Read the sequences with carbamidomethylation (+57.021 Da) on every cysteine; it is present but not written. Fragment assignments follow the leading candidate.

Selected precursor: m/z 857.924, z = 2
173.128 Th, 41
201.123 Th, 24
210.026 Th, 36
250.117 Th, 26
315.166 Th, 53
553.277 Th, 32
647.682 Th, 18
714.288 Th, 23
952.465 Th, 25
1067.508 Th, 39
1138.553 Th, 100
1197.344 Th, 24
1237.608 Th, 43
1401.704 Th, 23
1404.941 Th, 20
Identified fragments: 553.28 is y_4, 1067.51 is y_9, 1138.55 is y_10 +A, 1237.61 is y_11 +V, 201.12 is b_2 +SI, 315.17 is b_3 +N, 173.13 is a_2
Call: SINYVADNSVVYTNR, probability 90%
Elemental formula: C74H115N21O26 | Intensity explained: 63% | Cleavages seen: 6 of 14 | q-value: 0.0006 | Neutral mass: 1713.833 Da | Order taken from the database: S1-I2, D7-V11, Y12-R15

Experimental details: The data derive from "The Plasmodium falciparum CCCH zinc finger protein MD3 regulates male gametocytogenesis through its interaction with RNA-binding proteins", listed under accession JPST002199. Sample conditions: organism: Plasmodium falciparum. Proteins were cut into peptides with trypsin. Note that fragmentation was by HCD.